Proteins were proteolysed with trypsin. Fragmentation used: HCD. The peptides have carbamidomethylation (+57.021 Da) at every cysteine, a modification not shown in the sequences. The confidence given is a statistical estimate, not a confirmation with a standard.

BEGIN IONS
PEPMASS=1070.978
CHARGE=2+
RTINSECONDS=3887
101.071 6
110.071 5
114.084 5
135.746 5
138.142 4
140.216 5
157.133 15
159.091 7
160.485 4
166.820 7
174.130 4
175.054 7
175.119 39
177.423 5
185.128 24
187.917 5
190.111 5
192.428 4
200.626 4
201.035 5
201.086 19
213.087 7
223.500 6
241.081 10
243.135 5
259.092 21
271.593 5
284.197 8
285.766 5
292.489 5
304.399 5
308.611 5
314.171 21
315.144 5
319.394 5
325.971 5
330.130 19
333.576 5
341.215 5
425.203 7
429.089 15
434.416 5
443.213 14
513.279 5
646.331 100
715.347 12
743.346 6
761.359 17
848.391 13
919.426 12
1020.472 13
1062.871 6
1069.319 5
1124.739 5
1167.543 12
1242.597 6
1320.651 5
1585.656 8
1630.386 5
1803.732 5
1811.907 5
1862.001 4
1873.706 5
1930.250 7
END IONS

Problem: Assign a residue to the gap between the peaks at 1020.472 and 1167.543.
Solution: The observed gap, 147.071, agrees with the residue mass of phenylalanine (F), 147.068.

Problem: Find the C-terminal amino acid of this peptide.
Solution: Residue: arginine (R).

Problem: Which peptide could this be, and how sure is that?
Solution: IAEELGMDDFTASN[Deamidated]GWLDR [0.99]

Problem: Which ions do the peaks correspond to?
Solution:
175.119 → y(1)
646.331 → y(5)
761.359 → y(6)
848.391 → y(7)
919.426 → y(8)
1020.472 → y(9)
1167.543 → y(10)
1585.656 → y(14)
185.128 → b(2)
314.171 → b(3)
443.213 → b(4)
743.346 → y(6)-H2O
425.203 → b(4)-H2O
157.133 → a(2)
201.086 → int. AE
241.081 → int. EE-H2O
243.135 → int. EL
259.092 → int. EE
330.130 → int. AEE
159.091 → imm. W

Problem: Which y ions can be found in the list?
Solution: y1, y5, y6, y7, y8, y9, y10 and y14.